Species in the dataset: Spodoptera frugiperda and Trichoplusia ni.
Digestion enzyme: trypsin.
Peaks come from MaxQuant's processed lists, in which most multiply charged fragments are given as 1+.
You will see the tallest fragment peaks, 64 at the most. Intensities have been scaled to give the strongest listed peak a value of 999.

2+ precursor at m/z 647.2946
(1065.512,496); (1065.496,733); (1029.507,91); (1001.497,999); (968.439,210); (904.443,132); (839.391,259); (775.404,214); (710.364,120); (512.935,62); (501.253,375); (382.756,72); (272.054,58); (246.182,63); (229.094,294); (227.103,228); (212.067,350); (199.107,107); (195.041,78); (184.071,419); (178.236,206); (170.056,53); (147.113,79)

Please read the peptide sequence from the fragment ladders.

Taking the precursor at m/z 647.2946 with its charge of 2+, we get a neutral mass of 1292.575 Da.

Stepping through the y ions from the C-terminus, beginning from water plus a proton (19.018):
y1 147.113: +128.095 = K
y2 246.182: +99.069 = V
y 710.364: +464.182 = unidentified residues
y 839.391: +129.027 = E
y 968.439: +129.048 = E
y 1065.496: +97.057 = P
From the end of the y ladder to the whole peptide (MH+): 228.09 = possibly M + P, or N + N (order not shown)

The steps fix [gap 228.09]PEE[gap 464.182]VK, where a mass stands for residues that they leave open.

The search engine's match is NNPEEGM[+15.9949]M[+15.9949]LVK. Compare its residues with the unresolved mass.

NN accounts for the 228.09 gap (calc. 228.086).
GM[+15.9949]M[+15.9949]L accounts for the 464.182 gap (calc. 464.176).
Peptide mass: 1292.574 Da (calculated).

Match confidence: firm
Peak annotations: 147.113 y1+ | 212.067 b2-NH3+ | 229.094 b2+ | 246.182 y2+ | 710.364 y6+ | 775.404 y7-CH4SO+ | 839.391 y7+ | 904.443 y8-CH4SO+ | 968.439 y8+ | 1001.497 y9-CH4SO+ | 1065.496 y9+